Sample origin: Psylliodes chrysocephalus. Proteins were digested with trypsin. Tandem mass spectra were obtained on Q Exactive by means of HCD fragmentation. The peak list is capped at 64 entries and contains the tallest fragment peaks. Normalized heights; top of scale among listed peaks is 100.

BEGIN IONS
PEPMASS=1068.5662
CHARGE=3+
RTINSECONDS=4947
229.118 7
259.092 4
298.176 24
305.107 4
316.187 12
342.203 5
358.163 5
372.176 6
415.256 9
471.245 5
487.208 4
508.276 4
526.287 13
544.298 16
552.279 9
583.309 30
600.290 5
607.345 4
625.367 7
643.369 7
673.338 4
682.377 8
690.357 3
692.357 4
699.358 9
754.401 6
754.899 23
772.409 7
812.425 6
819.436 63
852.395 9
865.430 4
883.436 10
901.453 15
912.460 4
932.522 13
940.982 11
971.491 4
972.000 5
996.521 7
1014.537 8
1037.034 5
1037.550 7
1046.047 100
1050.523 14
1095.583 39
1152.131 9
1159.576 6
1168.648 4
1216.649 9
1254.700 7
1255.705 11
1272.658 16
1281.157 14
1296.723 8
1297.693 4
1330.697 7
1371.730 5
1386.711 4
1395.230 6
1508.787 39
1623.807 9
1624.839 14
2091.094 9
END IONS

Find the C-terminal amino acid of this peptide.
That is arginine (R).

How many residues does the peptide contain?
29 amino acid residues.

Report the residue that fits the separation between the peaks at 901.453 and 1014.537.
The spacing comes out at 113.084. That corresponds to leucine or isoleucine (L/I), residue mass 113.084.

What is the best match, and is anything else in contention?
1) TTIVEVEEIVPLGSIDPDQVHLPGIYVDR: 0.99

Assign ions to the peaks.
229.118 [int. VE], 259.092 [int. EE], 298.176 [b3-H2O], 316.187 [b3], 342.203 [int. IVE], 358.163 [int. EVE], 372.176 [int. EEI], 415.256 [b4], 471.245 [int. VEEI], 487.208 [int. EVEE], 526.287 [b5-H2O], 544.298 [b5], 552.279 [y4], 583.309 [int. PLGSID], 643.369 [b6], 690.357 [int. PDQVHL], 754.401 [b7-H2O], 754.899 [y13++], 772.409 [b7], 819.436 [y7], 883.436 [b8-H2O], 901.453 [b8], 912.460 [y16++], 932.522 [y8], 940.982 [y17++], 996.521 [b9-H2O], 1014.537 [b9], 1037.034 [y19-H2O++], 1046.047 [y19++], 1095.583 [y20++], 1152.131 [y21++], 1168.648 [y10], 1216.649 [y22++], 1272.658 [y23-NH3++], 1281.157 [y23++], 1330.697 [y24++], 1386.711 [y25-NH3++], 1395.230 [y25++], 1508.787 [y13], 1623.807 [y14], 2091.094 [y19]

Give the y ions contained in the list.
y4, y7, y8, y10, y13, y14, y16, y17, y19, y20, y21, y22, y23, y24 and y25.